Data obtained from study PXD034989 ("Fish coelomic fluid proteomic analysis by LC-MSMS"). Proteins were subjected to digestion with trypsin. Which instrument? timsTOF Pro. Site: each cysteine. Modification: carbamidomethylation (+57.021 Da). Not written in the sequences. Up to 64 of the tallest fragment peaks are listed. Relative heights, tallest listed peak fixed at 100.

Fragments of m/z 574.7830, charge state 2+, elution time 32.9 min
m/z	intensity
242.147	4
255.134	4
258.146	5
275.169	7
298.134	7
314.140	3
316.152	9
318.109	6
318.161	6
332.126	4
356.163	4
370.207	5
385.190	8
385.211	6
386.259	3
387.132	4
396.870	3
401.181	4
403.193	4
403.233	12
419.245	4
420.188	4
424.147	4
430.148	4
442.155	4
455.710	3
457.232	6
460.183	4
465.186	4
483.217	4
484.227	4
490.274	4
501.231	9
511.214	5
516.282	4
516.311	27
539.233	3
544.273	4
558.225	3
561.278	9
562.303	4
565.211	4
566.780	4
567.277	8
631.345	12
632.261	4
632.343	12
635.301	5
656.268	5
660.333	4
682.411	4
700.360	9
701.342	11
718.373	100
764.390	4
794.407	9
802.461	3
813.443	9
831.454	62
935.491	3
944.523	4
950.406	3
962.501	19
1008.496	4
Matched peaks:
mz,ion
242.15,int(LQ)
258.15,y_3-NH3
275.17,y_3
316.15,int(ISD)
318.11,b_3
370.21,int(LQGA)
403.23,y_4
516.31,y_5
631.35,y_6
700.36,y_7-H2O
701.34,y_7-NH3
718.37,y_7
813.44,y_8-H2O
831.45,y_8
962.50,y_9
Plausible peptides:
- GEMISDLQGAK (high)
Calculated monoisotopic mass: 1147.5543 Da | Error: -2.5 ppm | Cleavages seen: 7 of 10 | Protein match: asparaginase (lpp60, A0A1S3SNY5) | Observed mass: 1147.551 Da | Stretches of unproven order: G1-E2, G9-K11